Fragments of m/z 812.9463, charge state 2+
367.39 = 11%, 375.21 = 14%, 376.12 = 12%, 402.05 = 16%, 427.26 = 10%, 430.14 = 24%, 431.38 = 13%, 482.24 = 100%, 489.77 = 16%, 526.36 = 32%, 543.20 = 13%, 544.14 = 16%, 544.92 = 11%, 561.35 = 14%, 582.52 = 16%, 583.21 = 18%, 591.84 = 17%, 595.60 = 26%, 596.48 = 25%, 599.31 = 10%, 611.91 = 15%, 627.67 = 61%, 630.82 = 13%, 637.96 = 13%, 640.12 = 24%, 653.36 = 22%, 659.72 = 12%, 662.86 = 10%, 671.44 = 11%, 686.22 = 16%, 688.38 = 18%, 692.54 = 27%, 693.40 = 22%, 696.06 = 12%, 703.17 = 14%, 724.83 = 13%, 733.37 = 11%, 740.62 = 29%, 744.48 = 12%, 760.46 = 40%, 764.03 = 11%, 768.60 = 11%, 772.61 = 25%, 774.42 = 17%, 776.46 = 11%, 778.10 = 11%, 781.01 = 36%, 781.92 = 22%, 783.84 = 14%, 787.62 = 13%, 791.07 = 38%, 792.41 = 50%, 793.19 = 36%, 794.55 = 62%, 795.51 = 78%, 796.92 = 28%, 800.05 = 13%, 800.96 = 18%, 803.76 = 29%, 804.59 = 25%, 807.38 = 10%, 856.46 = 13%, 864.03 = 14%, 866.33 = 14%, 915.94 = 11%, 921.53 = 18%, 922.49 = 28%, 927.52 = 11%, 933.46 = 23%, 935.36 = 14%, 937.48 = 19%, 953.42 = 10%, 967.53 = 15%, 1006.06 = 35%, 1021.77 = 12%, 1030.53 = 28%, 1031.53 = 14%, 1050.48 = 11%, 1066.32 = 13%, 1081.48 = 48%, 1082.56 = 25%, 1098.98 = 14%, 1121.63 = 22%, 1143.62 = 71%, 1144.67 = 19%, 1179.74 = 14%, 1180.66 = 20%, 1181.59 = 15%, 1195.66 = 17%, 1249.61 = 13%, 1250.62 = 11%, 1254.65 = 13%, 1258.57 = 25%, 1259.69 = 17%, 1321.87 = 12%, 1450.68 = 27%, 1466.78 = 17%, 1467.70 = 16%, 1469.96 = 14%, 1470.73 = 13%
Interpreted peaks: y3 +AER = 375.21, y6 +LAE = 688.38, y9 +TLQ = 1030.53, y10 +I = 1143.62, y11 +D = 1258.57, b2 +(+229.16)-HD = 482.24, b6 = 937.48, b8 +LA = 1121.63, b11 +EAE = 1450.68, y9 iso1 = 1031.53, y10 iso1 = 1144.67, y11 iso1 = 1259.69
Top candidate: (+229.16)-HDITLQLAEAER 99%
Calculated monoisotopic mass: 1623.8783 Da; Explained intensity: 18%; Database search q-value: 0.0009; Protein's organism: Homo sapiens; Order not fixed by the main ion series: T4-Q6, L7-A8, A10-E11

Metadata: This sample is of Homo sapiens origin. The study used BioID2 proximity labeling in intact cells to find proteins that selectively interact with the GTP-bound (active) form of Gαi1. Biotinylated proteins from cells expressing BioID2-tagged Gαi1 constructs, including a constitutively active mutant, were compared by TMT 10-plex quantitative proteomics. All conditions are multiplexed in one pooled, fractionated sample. The sample was digested using trypsin. Mass spectrometer: Orbitrap Fusion. Fragmentation method: CID. Expect fragment mass errors of up to 0.5 m/z.